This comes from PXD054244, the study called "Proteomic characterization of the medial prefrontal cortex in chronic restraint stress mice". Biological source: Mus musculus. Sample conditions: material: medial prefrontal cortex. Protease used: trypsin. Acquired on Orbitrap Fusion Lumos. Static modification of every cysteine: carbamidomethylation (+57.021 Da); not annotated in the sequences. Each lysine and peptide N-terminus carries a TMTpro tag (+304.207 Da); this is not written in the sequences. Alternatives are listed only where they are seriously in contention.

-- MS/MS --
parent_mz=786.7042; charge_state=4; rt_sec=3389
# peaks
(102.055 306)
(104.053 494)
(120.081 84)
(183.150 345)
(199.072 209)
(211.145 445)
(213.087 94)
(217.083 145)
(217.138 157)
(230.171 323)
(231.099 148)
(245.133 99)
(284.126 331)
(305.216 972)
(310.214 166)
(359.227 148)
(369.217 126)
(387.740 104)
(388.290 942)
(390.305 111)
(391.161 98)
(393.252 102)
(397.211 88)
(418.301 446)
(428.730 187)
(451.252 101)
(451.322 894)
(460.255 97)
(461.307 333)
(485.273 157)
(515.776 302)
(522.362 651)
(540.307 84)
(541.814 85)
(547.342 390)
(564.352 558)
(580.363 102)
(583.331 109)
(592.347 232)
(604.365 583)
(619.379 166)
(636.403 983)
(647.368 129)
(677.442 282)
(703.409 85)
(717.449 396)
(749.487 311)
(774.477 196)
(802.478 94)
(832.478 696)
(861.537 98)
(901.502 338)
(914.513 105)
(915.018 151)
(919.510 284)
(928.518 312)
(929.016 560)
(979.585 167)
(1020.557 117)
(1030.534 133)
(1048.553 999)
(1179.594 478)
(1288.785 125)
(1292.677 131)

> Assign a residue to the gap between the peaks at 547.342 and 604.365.
Subtraction gives 57.023, which matches the residue mass of glycine (G) (57.021).

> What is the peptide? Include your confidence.
IEGLDSEMIMKPLVTEINAK (0.99)

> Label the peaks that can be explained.
* 451.322 = y1
* 522.362 = y2
* 636.403 = y3
* 749.487 = y4
* 979.585 = y6
* 1288.785 = y9
* 418.301 = b1
* 547.342 = b2
* 604.365 = b3
* 717.449 = b4
* 832.478 = b5
* 919.510 = b6
* 1048.553 = b7
* 1179.594 = b8
* 1292.677 = b9
* 928.518 = b11²⁺
* 619.379 = y3-NH3
* 901.502 = b6-H2O
* 1030.534 = b7-H2O
* 390.305 = a1
* 1020.557 = a7
* 183.150 = int PL-CO
* 199.072 = int SE-H2O
* 211.145 = int PL
* 213.087 = int TE-H2O
* 217.083 = int SE
* 217.138 = int MI-CO
* 231.099 = int TE
* 245.133 = int MI
* 310.214 = int PLV
* 540.307 = int PLVTE
* 564.352 = int MK
* 102.055 = immonium E
* 104.053 = immonium M
* 305.216 = intact tag
* 929.016 = b11²⁺ isotope

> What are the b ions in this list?
b1, b2, b3, b4, b5, b6, b7, b8, b9 and b11.

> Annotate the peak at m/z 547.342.
Identity of m/z 547.342: b2 - the first 2 residues (IE), charge 1+.